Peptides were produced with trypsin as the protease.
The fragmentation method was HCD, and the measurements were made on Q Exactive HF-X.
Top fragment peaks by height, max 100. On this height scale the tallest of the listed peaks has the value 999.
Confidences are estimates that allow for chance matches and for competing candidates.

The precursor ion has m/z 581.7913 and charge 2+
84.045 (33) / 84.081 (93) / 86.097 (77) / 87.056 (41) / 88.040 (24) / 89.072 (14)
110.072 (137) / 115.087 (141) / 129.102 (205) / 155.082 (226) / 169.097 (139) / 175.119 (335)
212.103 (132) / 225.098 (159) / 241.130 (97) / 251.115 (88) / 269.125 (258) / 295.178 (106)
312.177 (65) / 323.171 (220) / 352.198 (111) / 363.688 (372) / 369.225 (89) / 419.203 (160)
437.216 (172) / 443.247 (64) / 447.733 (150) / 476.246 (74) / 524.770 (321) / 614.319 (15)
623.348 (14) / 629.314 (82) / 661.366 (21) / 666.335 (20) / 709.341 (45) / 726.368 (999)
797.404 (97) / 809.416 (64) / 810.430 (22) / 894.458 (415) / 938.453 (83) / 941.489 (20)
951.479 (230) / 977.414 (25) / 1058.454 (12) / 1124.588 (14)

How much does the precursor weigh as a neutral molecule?
1161.568 Da [(m/z − 1.00728) × 2].

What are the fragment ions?
175.119 -> y1 | 312.177 -> y2 | 629.314 -> y5 | 726.368 -> y6 | 363.688 -> y6 2+ | 797.404 -> y7 | 894.458 -> y8 | 447.733 -> y8 2+ | 951.479 -> y9 | 476.246 -> y9 2+ | 524.770 -> y10 2+ | 212.103 -> b3 | 269.125 -> b4 | 437.216 -> b6 | 709.341 -> y6-NH3 | 251.115 -> b4-H2O | 419.203 -> b6-H2O | 87.056 -> a2 | 241.130 -> a4 | 155.082 -> GP internal | 169.097 -> PA internal | 323.171 -> PGPA internal | 110.072 -> imm. H

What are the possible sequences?
GGPGPAPGPYHR, probability 0.99

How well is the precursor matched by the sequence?
The calculated m/z equals 581.7912; accordingly, the error equals +0.1 ppm.

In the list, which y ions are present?
y1, y2, y5, y6, y7, y8, y9 and y10.